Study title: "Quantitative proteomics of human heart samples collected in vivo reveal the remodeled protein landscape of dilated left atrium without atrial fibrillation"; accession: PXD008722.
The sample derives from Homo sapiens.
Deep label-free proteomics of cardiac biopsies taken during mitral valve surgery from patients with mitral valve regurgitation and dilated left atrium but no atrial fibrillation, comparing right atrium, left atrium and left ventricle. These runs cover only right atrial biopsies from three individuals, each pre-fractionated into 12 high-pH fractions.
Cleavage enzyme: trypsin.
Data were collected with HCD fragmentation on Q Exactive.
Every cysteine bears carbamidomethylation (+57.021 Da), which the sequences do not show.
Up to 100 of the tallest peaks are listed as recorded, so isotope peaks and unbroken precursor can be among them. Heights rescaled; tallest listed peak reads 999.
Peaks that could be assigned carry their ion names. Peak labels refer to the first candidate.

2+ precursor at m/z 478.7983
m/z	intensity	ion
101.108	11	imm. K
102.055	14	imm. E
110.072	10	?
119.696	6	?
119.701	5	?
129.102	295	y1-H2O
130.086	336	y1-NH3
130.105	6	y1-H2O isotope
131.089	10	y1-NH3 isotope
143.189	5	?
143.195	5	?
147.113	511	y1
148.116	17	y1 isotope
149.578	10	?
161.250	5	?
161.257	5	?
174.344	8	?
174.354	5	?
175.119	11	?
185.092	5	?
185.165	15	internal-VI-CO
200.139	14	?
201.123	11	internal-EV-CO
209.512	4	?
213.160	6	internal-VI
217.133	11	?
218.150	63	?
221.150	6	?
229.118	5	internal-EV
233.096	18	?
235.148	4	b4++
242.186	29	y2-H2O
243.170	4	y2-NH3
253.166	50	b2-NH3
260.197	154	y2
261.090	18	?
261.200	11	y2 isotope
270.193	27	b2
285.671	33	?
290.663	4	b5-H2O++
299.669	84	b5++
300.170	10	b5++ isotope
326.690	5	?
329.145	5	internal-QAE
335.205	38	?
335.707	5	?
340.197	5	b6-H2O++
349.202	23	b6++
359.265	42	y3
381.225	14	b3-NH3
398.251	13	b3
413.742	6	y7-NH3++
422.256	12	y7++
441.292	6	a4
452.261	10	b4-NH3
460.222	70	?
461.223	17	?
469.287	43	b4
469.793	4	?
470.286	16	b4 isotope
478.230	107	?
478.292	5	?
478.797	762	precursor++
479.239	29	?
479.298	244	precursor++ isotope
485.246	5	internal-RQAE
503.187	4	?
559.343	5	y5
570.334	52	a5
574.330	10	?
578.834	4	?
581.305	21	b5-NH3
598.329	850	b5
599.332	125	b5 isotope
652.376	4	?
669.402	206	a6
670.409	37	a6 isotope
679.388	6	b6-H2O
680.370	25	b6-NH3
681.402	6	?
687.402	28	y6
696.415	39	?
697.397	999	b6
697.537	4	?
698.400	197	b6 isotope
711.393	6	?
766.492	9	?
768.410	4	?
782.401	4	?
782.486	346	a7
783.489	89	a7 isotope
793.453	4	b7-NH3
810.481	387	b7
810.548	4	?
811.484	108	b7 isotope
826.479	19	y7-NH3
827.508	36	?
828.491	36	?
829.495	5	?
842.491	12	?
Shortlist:
- LRQAEVIK, probable, 95%
Elemental formula: C42H77N13O12
Monoisotopic mass: 955.5815 Da
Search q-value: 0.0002
Order not shown by the fragments: none